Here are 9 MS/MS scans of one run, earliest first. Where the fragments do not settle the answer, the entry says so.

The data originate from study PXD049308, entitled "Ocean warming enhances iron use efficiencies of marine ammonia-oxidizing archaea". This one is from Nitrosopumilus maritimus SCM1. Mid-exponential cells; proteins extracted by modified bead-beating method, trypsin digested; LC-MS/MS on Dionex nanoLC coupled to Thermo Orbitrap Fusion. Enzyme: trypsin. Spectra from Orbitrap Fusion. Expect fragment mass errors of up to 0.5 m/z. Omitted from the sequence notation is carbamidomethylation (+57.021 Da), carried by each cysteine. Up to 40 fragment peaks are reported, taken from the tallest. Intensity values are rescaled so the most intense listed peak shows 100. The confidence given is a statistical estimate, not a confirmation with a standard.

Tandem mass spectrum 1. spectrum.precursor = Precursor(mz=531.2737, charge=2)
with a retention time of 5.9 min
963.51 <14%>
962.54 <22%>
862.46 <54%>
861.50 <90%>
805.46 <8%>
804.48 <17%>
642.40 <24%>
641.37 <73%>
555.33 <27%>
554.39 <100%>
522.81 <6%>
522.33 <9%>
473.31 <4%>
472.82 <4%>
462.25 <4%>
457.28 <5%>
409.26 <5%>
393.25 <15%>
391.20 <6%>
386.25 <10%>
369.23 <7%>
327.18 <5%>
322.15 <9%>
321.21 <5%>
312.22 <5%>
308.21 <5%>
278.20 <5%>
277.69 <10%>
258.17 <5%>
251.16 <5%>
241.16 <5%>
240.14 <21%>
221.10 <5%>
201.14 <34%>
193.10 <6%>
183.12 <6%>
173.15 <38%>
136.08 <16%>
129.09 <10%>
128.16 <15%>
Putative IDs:
* VTGYSPAPNR (99%)
Explained peaks:
136.08: immonium Y
173.15: a2
183.12: b2-H2O
201.14: b2
240.14: b3-H2O
258.17: b3
277.69: y5++
312.22: y6-H2O++
321.21: y6++
369.23: y3-NH3
386.25: y3
393.25: a4
457.28: y4
472.82: y9-H2O++
522.33: p-H2O++
554.39: y5
555.33: y5 isotope
641.37: y6
642.40: y6 isotope
804.48: y7
805.46: y7 isotope
861.50: y8
862.46: y8 isotope
962.54: y9
963.51: y9 isotope

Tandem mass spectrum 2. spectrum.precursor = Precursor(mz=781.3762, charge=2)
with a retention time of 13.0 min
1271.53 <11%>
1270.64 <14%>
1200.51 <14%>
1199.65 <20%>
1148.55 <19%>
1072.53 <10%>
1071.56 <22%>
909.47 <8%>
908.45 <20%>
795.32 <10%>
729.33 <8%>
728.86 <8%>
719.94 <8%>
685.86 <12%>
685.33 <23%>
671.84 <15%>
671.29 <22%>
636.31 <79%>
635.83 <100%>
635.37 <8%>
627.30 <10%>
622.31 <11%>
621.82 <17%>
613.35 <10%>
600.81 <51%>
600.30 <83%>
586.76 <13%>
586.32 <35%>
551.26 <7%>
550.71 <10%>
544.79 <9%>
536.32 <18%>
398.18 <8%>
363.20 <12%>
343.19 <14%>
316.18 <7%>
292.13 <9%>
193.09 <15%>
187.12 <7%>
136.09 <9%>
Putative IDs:
* VGGYSGHHLYQAVSS (98%)
Explained peaks:
136.09: immonium Y
193.09: y2
292.13: y3
363.20: y4
398.18: b8++
536.32: b10++
600.30: b11++
635.83: b12++
685.33: b13++
719.94: b14-H2O++
728.86: b14++
795.32: b8
908.45: b9
909.47: b9 isotope
1071.56: b10
1072.53: b10 isotope
1199.65: b11
1200.51: b11 isotope
1270.64: b12
1271.53: b12 isotope

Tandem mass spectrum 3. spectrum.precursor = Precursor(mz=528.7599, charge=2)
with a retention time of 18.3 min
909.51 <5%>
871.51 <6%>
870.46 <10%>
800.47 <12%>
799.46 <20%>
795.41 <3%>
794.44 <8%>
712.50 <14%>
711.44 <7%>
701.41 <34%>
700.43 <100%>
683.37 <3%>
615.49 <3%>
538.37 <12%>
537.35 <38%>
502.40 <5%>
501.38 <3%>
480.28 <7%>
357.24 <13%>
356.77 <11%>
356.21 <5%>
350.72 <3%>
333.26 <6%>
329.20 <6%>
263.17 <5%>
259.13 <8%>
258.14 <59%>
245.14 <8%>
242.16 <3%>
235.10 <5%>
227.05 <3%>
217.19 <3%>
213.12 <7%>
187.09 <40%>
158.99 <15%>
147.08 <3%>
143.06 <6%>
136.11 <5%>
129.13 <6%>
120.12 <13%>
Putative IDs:
* DAAVYGFTGR (99%)
Explained peaks:
120.12: immonium F
136.11: immonium Y
158.99: a2
187.09: b2
258.14: b3
329.20: a4
333.26: y3
350.72: y6++
357.24: b4
480.28: y4
502.40: b5-H2O
537.35: y5
538.37: y5 isotope
683.37: y6-NH3
700.43: y6
701.41: y6 isotope
799.46: y7
800.47: y7 isotope
870.46: y8
871.51: y8 isotope

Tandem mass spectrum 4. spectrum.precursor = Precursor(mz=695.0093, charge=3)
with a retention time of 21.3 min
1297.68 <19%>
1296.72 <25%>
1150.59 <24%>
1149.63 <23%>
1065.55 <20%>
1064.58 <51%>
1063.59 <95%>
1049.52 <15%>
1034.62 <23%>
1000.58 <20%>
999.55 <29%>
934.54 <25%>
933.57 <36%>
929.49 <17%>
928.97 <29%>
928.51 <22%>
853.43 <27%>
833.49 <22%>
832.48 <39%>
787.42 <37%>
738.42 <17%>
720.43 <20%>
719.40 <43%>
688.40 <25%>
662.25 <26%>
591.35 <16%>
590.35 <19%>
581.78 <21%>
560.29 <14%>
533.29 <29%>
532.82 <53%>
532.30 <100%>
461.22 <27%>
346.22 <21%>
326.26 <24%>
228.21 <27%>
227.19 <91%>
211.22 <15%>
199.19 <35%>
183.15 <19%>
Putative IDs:
* VKDSEEVFDTTLEEDAKK (99%)
Explained peaks:
211.22: b2-NH3
326.26: b3-NH3
346.22: y3
461.22: y4
590.35: y5
662.25: y17+++
688.40: b6
719.40: y6
720.43: y6 isotope
738.42: b13-H2O++
787.42: b7
832.48: y7
833.49: y7 isotope
928.51: y16++
933.57: y8
1034.62: y9
1049.52: b9
1149.63: y10
1150.59: b10
1296.72: y11
1297.68: y11 isotope

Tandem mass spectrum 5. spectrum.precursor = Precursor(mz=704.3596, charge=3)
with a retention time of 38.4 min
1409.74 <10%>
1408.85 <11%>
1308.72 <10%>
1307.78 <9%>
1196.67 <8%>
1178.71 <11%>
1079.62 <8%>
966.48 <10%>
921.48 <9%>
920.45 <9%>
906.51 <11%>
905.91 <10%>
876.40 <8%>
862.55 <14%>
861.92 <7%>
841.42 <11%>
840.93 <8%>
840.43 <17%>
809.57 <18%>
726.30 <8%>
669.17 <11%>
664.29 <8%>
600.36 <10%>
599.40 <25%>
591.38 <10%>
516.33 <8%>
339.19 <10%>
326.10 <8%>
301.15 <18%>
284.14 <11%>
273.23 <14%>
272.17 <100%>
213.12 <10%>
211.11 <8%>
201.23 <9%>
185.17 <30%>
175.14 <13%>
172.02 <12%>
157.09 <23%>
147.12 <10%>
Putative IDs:
* GNEMTEVLVEFPHLKDPR (90%)
Explained peaks:
157.09: y1-H2O
172.02: b2
175.14: y1
272.17: y2
284.14: b3-NH3
301.15: b3
516.33: b5-NH3
840.43: y14++
862.55: y7
905.91: y15++
920.45: b16++

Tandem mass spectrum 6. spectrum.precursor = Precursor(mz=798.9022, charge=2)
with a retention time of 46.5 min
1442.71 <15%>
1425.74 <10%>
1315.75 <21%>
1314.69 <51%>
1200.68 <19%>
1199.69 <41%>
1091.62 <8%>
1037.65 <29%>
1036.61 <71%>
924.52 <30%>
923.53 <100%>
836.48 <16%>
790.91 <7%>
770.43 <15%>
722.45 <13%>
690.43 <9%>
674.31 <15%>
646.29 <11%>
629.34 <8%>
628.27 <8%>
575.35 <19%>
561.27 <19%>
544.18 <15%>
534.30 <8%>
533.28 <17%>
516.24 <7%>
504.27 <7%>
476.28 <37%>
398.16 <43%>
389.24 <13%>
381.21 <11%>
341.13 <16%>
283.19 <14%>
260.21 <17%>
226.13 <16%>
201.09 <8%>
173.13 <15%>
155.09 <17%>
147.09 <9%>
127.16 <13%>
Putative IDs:
* GPQDYISNFVSEIK (99%)
Explained peaks:
127.16: a2
147.09: y1
155.09: b2
260.21: y2
283.19: b3
381.21: b4-NH3
389.24: y3
398.16: b4
476.28: y4
533.28: a5
544.18: b5-NH3
561.27: b5
575.35: y5
646.29: a6
674.31: b6
722.45: y6
770.43: y13++
836.48: y7
923.53: y8
924.52: y8 isotope
1036.61: y9
1037.65: y9 isotope
1199.69: y10
1200.68: y10 isotope
1314.69: y11
1315.75: y11 isotope
1425.74: y12-NH3
1442.71: y12

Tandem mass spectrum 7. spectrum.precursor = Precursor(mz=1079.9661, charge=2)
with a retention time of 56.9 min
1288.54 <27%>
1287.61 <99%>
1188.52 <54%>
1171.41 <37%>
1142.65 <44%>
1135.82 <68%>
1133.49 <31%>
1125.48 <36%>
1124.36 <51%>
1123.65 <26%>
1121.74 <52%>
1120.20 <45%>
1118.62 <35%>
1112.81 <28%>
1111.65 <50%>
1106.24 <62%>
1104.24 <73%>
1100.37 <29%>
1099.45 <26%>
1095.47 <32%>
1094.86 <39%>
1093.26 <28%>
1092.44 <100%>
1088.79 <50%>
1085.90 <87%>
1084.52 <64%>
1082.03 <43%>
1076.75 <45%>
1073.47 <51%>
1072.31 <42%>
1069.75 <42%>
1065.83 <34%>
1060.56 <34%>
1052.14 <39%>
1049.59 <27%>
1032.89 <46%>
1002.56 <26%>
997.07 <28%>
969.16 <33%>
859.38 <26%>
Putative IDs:
* GDIEDENVVDDVMNYFER (60%)
Explained peaks:
859.38: y6
1073.47: y8
1188.52: y9
1287.61: y10
1288.54: y10 isotope

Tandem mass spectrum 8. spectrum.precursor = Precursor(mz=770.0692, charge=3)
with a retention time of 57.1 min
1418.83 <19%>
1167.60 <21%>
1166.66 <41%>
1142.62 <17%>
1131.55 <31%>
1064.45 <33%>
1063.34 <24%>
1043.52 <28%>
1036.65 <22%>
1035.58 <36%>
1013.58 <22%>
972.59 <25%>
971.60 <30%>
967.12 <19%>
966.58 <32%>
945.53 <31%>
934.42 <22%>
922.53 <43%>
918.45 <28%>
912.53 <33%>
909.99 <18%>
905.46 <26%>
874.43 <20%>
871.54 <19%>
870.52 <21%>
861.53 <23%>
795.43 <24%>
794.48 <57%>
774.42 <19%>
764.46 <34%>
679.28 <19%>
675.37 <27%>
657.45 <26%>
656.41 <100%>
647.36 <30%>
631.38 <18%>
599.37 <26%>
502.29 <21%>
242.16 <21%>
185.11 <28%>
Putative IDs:
* VALQDVTGQMVMLQFMQAGLK (90%)
Explained peaks:
242.16: y2-H2O
647.36: y6
764.46: p-H2O+++
794.48: y7
795.43: y7 isotope
905.46: y8-NH3
912.53: b9
922.53: y8
1035.58: y9
1036.65: y9 isotope
1043.52: b10
1142.62: b11
1166.66: y10
1167.60: y10 isotope

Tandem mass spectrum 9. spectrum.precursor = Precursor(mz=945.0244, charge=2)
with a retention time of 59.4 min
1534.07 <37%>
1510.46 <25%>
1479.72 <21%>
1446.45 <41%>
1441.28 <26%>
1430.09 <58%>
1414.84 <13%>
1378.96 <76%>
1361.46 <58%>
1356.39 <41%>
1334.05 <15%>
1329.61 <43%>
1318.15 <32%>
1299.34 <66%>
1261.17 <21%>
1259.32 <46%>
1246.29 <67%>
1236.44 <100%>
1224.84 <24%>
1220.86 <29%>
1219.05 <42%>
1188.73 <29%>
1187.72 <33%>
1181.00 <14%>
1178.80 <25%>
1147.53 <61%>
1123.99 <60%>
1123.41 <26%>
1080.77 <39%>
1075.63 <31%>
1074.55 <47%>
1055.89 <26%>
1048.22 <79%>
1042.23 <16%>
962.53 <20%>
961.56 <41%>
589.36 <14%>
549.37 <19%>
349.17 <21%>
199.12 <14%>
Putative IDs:
* VVFENLLLNAVQSIDSK (90%)
Explained peaks:
199.12: b2
349.17: y3
549.37: y5
589.36: b5
961.56: y9
962.53: y9 isotope
1074.55: y10
1075.63: y10 isotope
1187.72: y11
1188.73: y11 isotope
1414.84: y13